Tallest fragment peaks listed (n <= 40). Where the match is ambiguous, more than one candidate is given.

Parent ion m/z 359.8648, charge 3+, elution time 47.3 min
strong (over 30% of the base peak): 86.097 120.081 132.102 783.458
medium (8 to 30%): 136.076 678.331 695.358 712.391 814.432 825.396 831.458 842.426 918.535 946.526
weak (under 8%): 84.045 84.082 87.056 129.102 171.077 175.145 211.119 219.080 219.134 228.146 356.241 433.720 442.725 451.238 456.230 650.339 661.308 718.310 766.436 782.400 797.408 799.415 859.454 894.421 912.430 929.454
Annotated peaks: 86.10 = imm(L/I) | 132.10 = y1 | 120.08 = imm(F) | 831.46 = a7 | 712.39 = b6 | 695.36 = b6-NH3 | 842.43 = b7-NH3 | 859.45 = b7 | 929.45 = b8-NH3 | 84.08 = imm(K-NH3) | 211.12 = b2-NH3 | 84.05 = imm(Q-NH3) | 228.15 = b2 | 356.24 = b3 | 87.06 = imm(N) | 219.13 = y2
Top candidate: ARKQNNFSL, 0.99
Taxon: Homo sapiens
Precursor neutral mass: 1076.573 Da

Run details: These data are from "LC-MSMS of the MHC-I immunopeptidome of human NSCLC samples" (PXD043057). The analysed material came from Homo sapiens. Frozen tumor tissue homogenized in CHAPS lysis buffer; MHC I complexes immunoprecipitated with W6/32 antibody beads, acid-eluted, peptides desalted on C18 stage tips; label-free nanoLC-MS/MS (C18, positive mode) on Q Exactive HF or Orbitrap Exploris 480. Conditions of this sample: material: lung tumor tissue; clinical group: non-small cell lung carcinoma; extract: MHC class I immunoprecipitation (W6/32), eluted peptides. Peptides analyzed as is, no protease digest.